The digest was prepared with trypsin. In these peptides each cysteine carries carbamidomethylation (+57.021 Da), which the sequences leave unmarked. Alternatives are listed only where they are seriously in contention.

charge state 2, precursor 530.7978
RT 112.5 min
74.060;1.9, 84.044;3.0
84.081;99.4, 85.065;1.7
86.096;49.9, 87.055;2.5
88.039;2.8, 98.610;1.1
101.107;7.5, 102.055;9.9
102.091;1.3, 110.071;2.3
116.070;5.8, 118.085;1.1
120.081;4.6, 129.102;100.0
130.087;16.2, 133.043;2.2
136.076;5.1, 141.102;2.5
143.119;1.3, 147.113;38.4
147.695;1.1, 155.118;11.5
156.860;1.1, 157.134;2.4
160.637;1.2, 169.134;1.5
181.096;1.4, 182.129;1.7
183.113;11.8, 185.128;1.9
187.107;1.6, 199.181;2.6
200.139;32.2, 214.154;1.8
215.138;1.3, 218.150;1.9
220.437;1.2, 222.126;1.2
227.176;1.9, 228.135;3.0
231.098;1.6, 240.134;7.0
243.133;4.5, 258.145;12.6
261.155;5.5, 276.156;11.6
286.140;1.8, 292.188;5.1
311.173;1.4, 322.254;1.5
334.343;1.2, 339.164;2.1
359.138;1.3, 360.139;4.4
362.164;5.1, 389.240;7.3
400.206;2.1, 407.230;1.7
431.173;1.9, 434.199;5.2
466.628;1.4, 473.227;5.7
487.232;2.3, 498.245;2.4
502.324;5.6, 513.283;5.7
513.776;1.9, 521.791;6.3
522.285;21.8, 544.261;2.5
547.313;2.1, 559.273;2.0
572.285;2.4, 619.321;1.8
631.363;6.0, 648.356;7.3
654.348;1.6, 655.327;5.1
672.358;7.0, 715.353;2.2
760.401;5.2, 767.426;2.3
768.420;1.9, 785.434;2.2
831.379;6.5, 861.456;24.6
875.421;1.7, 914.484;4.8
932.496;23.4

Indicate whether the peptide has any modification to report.
None to report.

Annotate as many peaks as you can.
147.113 y1 +K
276.156 y2 +E
389.240 y3 +L
502.324 y4 +L
631.363 y5 +E
760.401 y6 +E
861.456 y7 +T
932.496 y8 +A
200.139 b2 +KA
559.273 b5 +TEE
672.358 b6 +L
785.434 b7 +L
914.484 b8 +E
129.102 y1-18
130.087 y1-17
258.145 y2-18
182.129 b2-18
183.113 b2-17
654.348 b6-18
655.327 b6-17
767.426 b7-18
768.420 b7-17
101.107 a1
521.791 precursor-18^2+
522.285 precursor-17^2+
199.181 int(LL-28)
215.138 int(EL-28)
227.176 int(LL)
231.098 int(TE)
243.133 int(EL)
360.139 int(TEE)
473.227 int(TEEL)
74.060 imm(T)
84.044 imm(E-18)
84.081 imm(K-17)
86.096 imm(L/I)
102.055 imm(E)

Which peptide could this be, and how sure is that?
KATEELLEK
Probability correct: 99%